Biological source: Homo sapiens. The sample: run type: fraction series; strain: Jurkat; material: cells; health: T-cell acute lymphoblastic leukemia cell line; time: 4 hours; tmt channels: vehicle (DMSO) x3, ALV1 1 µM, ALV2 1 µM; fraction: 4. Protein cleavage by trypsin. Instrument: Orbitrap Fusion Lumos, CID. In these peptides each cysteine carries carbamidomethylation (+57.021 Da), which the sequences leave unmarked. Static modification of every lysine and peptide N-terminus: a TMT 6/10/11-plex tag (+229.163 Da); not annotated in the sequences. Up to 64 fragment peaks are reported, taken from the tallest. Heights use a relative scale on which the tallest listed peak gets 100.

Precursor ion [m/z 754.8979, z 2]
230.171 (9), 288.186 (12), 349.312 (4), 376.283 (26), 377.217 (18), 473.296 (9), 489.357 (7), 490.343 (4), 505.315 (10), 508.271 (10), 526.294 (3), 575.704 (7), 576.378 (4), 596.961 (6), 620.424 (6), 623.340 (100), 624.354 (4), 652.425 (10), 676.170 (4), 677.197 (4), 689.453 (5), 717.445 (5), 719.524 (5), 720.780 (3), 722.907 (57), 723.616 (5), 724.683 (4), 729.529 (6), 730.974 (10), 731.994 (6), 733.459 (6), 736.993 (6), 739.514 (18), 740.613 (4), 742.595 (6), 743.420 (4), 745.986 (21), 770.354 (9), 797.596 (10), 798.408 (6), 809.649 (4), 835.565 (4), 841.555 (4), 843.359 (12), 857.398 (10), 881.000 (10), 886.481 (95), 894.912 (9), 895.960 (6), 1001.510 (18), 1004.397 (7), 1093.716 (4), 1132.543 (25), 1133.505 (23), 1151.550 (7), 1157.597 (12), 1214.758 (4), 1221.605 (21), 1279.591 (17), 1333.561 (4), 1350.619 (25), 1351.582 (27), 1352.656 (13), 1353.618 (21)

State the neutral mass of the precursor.
By the relation M = (m/z − 1.00728) × 2, M is 1507.781 Da.

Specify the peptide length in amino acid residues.
8 residues long.

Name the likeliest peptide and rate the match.
FMDFSFEK
Est. probability: 99%
Other candidates: -

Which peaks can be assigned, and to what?
230.17 = intact tag, 505.32 = y2, 508.27 = b2, 770.35 = b4, 857.40 = b5, 886.48 = y5, 1001.51 = y6, 1132.54 = y7, 1133.51 = b7

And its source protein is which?
Ubiquitin carboxyl-terminal hydrolase 34 (USP34, Q70CQ2), residues 2220 to 2227.

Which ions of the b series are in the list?
b2, b4, b5 and b7.

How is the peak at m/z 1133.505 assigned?
Peak m/z 1133.505 -> b7: the first 7 residues (FMDFSFE), charge 1+.